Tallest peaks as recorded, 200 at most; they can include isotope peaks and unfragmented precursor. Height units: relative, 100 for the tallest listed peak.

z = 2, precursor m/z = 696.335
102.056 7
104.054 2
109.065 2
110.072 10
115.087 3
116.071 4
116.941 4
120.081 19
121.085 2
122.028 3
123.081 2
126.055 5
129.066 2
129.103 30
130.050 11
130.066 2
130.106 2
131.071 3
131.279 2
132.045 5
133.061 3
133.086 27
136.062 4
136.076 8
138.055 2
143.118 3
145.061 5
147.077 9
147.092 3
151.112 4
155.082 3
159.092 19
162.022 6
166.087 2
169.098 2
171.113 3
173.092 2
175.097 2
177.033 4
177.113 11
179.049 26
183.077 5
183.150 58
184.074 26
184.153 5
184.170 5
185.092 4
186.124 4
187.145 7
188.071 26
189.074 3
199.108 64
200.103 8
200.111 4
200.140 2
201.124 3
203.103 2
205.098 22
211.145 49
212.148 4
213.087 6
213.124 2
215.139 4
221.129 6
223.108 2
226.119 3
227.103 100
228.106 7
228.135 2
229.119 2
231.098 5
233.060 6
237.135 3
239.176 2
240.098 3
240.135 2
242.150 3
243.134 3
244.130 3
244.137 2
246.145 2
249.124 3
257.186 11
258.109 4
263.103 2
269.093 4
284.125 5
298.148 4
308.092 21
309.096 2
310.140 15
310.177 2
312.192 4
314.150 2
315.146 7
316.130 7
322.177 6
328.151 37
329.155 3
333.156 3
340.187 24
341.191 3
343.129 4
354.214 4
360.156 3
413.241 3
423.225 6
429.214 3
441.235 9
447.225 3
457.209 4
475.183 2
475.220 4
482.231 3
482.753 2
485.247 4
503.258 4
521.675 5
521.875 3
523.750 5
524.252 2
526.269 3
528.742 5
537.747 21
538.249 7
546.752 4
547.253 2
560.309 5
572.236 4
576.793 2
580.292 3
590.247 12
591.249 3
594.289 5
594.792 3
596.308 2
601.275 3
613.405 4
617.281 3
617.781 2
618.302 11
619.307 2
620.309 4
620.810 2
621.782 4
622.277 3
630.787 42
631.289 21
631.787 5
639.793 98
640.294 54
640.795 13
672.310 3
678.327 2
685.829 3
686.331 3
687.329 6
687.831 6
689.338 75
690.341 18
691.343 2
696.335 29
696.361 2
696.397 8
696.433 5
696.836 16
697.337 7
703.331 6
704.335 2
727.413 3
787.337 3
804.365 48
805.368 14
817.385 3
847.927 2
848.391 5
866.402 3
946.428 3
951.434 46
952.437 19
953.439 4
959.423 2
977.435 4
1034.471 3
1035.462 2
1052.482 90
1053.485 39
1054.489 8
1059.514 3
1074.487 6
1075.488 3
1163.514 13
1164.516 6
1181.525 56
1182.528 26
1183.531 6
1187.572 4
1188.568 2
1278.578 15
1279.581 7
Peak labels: imm E at 102.056; imm F at 120.081; imm F isotope at 121.085; imm W at 159.092; a2 at 183.150; a2 isotope at 184.153; internal-PE-CO at 199.108; internal-PE-CO isotope at 200.111; internal-ET-CO at 203.103; y1 at 205.098; b2 at 211.145; b2 isotope at 212.148; internal-ET-H2O at 213.087; internal-TF-CO at 221.129; internal-PE at 227.103; internal-PE isotope at 228.106; internal-ET at 231.098; internal-EQ-H2O at 240.098; internal-TF at 249.124; internal-EQ at 258.109; internal-FD at 263.103; internal-PET-H2O at 310.140; a3 at 312.192; y2-H2O at 315.146; y2-NH3 at 316.130; b3-H2O at 322.177; internal-PET at 328.151; internal-PET isotope at 329.155; y2 at 333.156; b3 at 340.187; b3 isotope at 341.191; a4 at 413.241; b4-H2O at 423.225; b4 at 441.235; internal-PETF at 475.220; internal-AREQ at 485.247; internal-PETFD at 590.247; internal-PETFD isotope at 591.249; b10^2+ at 594.289; b10^2+ isotope at 594.792; y4-NH3 at 601.275; y4 at 618.302; y4 isotope at 619.307; y10-H2O^2+ at 630.787; y10-H2O^2+ isotope at 631.289; y10-H2O^2+ 2nd isotope at 631.787; y10^2+ at 639.793; y10^2+ isotope at 640.294; y10^2+ 2nd isotope at 640.795; y5-NH3 at 672.310; p-H2O^2+ at 687.329; p-H2O^2+ isotope at 687.831; y5 at 689.338; y5 isotope at 690.341; y5 2nd isotope at 691.343; p^2+ at 696.335; b6 at 703.331; b6 isotope at 704.335; y6-NH3 at 787.337; y6 at 804.365; y6 isotope at 805.368; y7 at 951.434; y7 isotope at 952.437; y7 2nd isotope at 953.439; y8-H2O at 1034.471; y8 at 1052.482; y8 isotope at 1053.485; y8 2nd isotope at 1054.489; b9 at 1059.514; y9-H2O at 1163.514; y9-H2O isotope at 1164.516; y9 at 1181.525; y9 isotope at 1182.528; y9 2nd isotope at 1183.531; b10 at 1187.572; b10 isotope at 1188.568; y10 at 1278.578; y10 isotope at 1279.581
Peptide: LPETFDAREQW, 99%
Formula: C63H90N16O20
Share of listed intensity explained: 69%
Bond coverage: 9 of 10
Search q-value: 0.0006
Protein: Cathepsin B (Ctsb, P10605)
Location: 80-90
Taxon: Mus musculus

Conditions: Taxonomy: Mus musculus. The peptides were not produced by a protease digestion step. Method used for fragmentation: HCD.